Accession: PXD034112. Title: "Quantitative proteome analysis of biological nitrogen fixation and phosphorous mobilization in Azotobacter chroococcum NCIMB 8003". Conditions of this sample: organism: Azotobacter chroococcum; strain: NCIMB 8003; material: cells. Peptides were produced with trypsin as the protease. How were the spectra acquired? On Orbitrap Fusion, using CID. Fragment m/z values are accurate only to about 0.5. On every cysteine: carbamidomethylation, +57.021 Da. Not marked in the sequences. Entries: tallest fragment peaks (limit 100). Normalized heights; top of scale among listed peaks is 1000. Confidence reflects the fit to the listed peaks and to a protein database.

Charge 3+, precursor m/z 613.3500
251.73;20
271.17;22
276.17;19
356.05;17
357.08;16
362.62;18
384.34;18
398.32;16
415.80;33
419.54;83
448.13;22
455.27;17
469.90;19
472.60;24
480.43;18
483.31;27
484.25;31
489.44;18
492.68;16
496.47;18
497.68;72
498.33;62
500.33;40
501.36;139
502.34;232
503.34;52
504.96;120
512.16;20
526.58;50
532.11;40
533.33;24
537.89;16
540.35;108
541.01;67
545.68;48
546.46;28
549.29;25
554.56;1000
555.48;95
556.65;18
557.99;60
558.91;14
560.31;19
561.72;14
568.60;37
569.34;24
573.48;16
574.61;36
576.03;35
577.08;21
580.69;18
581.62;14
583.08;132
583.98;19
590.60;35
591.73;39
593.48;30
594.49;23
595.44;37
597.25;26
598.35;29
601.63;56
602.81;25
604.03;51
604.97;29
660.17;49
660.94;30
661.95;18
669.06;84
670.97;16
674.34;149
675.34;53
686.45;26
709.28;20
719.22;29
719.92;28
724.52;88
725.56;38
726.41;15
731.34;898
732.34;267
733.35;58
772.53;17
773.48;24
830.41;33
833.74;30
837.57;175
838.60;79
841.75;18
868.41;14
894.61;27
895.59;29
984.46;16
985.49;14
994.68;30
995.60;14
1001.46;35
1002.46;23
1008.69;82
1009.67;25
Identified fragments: 502.34 [y4], 674.34 [y6], 731.34 [y7], 830.41 [y8], 1001.46 [y10], 501.36 [y10++], 271.17 [b3], 498.33 [b5], 724.52 [b7], 837.57 [b8], 419.54 [b8++], 894.61 [b9], 1008.69 [b10], 504.96 [b10++], 554.56 [b11++], 583.08 [b12++], 669.06 [b14++], 484.25 [y4-H2O], 503.34 [y4 13C], 675.34 [y6 13C], 725.56 [b7 13C], 732.34 [y7 13C], 838.60 [b8 13C], 1002.46 [y10 13C], 1009.67 [b10 13C]
Plausible peptides:
1. GVNKVILIGNVGGDPETR, 0.99
Mods: none
Bond coverage: 9 of 17
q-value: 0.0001
Measured neutral mass: 1837.028 Da
Residues the ladder does not order: G1-N3, K4-V5, G13-D14, P15-R18